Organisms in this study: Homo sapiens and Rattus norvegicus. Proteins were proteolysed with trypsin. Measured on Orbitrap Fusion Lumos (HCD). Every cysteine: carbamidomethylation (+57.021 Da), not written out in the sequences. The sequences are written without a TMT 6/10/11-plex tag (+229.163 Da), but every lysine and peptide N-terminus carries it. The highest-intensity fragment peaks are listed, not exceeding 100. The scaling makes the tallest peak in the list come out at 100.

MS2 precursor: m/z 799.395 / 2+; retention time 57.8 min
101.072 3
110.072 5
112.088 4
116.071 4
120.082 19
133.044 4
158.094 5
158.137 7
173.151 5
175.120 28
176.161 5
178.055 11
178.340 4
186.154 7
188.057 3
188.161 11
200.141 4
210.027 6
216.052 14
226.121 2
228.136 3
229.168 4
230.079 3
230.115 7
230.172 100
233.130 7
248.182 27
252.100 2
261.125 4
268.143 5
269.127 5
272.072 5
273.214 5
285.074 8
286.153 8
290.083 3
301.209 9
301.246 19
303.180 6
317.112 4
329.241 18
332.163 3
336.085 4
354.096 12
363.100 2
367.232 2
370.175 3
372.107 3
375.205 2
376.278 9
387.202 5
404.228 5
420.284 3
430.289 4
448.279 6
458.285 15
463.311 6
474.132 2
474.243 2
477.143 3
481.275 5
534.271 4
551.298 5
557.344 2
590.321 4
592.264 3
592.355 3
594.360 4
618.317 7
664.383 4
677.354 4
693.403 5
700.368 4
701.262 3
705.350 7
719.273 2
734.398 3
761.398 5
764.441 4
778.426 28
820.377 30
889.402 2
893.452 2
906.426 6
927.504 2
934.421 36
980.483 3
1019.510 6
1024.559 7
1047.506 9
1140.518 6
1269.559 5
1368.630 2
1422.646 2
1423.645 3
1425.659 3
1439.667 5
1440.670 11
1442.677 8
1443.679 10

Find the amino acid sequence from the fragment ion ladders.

Neutral mass 1596.775 Da (precursor m/z 799.395, 2+).

y series, read from the C-terminus, beginning at water plus a proton (19.018):
y1 175.120: +156.102 = R
y2 303.180: +128.060 = Q
y3 404.228: +101.048 = T
y4 551.298: +147.070 = F
y5 664.383: +113.085 = L/I
y6 778.426: +114.043 = N
y7 893.452: +115.026 = D
y8 980.483: +87.031 = S
y9 1140.518: +160.035 = C(+57.02)
y10 1269.559: +129.041 = E
Beyond the last y ion, up to the whole peptide (MH+): 328.22 = V with the terminal +229.16

b series | from N-terminus | start H+ (1.007):
b1 329.241: +328.234 = V with the terminal +229.16
b2 458.285: +129.044 = E
b3 618.317: +160.032 = C(+57.02)
b4 705.350: +87.033 = S
b5 820.377: +115.027 = D
b6 934.421: +114.044 = N
b7 1047.506: +113.085 = L/I

The match is VECSDNLFTQR (calculated mass 1596.777 Da). The steps do not tell L from I, so the letters chosen there are not shown by the ladders.

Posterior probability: 99%
Ion assignments:
* 175.120 = y1 +R
* 303.180 = y2 +Q
* 404.228 = y3 +T
* 551.298 = y4 +F
* 664.383 = y5 +L
* 778.426 = y6 +N
* 893.452 = y7 +D
* 980.483 = y8 +S
* 1140.518 = y9 +C
* 1269.559 = y10 +E
* 329.241 = b1 +V
* 458.285 = b2 +E
* 618.317 = b3 +C
* 705.350 = b4 +S
* 820.377 = b5 +D
* 934.421 = b6 +N
* 1047.506 = b7 +L
* 158.094 = y1-NH3
* 286.153 = y2-NH3
* 387.202 = y3-NH3
* 534.271 = y4-NH3
* 761.398 = y6-NH3
* 301.246 = a1
* 430.289 = a2
* 590.321 = a3
* 677.354 = a4
* 906.426 = a6
* 1019.510 = a7
* 317.112 = SDN internal
* 363.100 = CSD internal
* 375.205 = NLF internal
* 477.143 = CSDN internal
* 101.072 = imm(Q)
* 112.088 = imm(R-NH3)
* 120.082 = imm(F)
* 133.044 = imm(C(cam))
* 230.172 = whole tag